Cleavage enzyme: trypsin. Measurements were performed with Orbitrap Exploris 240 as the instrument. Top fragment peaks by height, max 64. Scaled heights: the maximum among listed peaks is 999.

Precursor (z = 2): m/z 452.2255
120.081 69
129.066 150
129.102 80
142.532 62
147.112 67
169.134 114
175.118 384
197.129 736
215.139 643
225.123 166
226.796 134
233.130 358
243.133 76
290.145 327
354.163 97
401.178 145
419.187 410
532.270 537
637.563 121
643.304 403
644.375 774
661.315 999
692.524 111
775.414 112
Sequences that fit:
* EIELEDR (near certain)
Formula: C37H62N10O16; Monoisotopic mass: 902.4345 Da; Error: +2.1 ppm; Explained intensity: 59%; Bonds covered: 5 of 6; Measured neutral mass: 902.436 Da
Fragment annotation: {"y5": 661.315, "a2": 215.139, "y4": 532.270, "y3": 419.187, "y5-18": 643.304, "y1": 175.118, "y2": 290.145, "b2-18": 225.123, "y3-18": 401.178, "b3-18": 354.163, "b2": 243.133}